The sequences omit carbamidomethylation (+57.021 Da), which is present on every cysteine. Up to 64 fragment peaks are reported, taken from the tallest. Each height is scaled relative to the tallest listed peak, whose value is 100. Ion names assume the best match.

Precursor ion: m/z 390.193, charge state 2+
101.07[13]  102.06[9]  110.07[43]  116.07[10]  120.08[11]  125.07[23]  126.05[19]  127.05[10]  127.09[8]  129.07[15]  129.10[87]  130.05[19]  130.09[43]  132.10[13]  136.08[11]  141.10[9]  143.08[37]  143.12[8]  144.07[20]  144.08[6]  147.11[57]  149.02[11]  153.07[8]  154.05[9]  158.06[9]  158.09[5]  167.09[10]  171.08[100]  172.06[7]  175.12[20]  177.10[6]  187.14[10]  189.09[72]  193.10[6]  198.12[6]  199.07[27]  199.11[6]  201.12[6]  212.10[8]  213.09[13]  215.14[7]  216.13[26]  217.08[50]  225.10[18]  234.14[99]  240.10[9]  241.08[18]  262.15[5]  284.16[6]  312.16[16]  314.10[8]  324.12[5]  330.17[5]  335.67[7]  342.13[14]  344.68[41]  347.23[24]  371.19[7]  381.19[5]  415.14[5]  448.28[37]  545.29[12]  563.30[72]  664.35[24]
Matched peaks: 129.10 (y1-H2O+) | 130.09 (y1-NH3+) | 147.11 (y1+) | 187.14 (internal-TL-CO) | 189.09 (a2+) | 199.07 (b2-H2O+) | 201.12 (internal-LS) | 215.14 (internal-TL) | 216.13 (y2-H2O+) | 217.08 (b2+) | 234.14 (y2+) | 312.16 (internal-DTL-H2O) | 314.10 (b3-H2O+) | 330.17 (internal-DTL) | 347.23 (y3+) | 381.19 (precursor-H2O++) | 415.14 (b4-H2O+) | 448.28 (y4+) | 545.29 (y5-H2O+) | 563.30 (y5+) | 664.35 (y6+)
Proposed peptide: N[+0.9840]TDTLSK (secure, 99%)
Modified residues: deamidation on N1 | Chemical formula: C31H54N8O15 | Calculated monoisotopic mass: 778.3709 Da | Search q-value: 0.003 | Observed mass: 778.371 Da | Residues whose order the peaks leave open: none

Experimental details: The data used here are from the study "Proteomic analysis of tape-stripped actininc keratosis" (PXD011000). Organism: Homo sapiens. Tape-stripped stratum corneum; RapiGest extraction with sonication and heating, TCEP reduction, iodoacetamide alkylation, trypsin digestion, Oasis HLB desalting; label-free LC-MS/MS on Q Exactive. The sample: material: skin stratum corneum (tape strip); clinical group: actinic keratosis lesion. Cleaved with trypsin. Recorded with HCD fragmentation (instrument: Q Exactive).